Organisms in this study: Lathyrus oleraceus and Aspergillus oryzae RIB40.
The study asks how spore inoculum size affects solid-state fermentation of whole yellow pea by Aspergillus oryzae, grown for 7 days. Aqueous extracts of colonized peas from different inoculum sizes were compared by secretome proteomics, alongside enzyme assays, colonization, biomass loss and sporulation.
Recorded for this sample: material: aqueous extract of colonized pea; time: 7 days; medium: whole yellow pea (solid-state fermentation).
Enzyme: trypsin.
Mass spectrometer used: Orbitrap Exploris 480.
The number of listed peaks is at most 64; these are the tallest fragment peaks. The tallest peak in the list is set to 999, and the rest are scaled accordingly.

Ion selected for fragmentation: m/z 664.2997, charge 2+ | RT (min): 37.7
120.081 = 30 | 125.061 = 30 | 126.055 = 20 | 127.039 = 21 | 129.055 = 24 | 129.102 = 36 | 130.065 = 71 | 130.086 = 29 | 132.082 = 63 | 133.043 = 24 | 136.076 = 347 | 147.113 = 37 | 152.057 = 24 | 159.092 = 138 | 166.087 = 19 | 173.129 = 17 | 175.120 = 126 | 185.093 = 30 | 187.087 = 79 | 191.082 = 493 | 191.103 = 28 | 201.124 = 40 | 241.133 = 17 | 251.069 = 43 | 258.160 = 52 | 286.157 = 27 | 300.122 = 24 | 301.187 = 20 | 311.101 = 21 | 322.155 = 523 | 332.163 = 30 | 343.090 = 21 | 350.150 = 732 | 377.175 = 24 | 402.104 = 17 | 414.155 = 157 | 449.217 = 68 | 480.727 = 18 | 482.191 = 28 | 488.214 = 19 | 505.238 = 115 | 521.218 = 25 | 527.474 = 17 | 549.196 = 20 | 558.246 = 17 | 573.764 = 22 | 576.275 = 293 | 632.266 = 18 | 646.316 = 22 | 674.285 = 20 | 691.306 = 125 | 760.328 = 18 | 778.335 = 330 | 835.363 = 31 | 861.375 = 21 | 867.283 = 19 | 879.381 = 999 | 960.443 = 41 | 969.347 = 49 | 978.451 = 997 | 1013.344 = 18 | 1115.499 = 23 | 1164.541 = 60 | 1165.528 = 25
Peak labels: 175.120 [y1] | 377.175 [y3] | 505.238 [y5] | 576.275 [y6] | 691.306 [y7] | 778.335 [y8] | 879.381 [y9] | 978.451 [y10] | 1164.541 [y11] | 350.150 [b2] | 449.217 [b3] | 488.214 [y5-NH3] | 674.285 [y7-NH3] | 760.328 [y8-H2O] | 861.375 [y9-H2O] | 960.443 [y10-H2O] | 480.727 [y10-H2O²⁺] | 573.764 [y11-H2O²⁺] | 322.155 [a2] | 173.129 [int(VT-CO)] | 201.124 [int(VT)] | 258.160 [int(WV-CO)] | 286.157 [int(WV)] | 136.076 [Y immonium] | 159.092 [W immonium]
Suggested sequence: YWVTSDAGASDR - 99%
Modified residues: none | Elemental formula: C57H82N16O21 | Monoisotopic mass: 1326.5840 Da | Precursor error: +0.6 ppm | Protein match: beta-glucosidase (AO090701000274, Q2U8V9) | Location: 295-306 | Organism: Aspergillus oryzae | Residues whose order the peaks leave open: G8-A9, S10-D11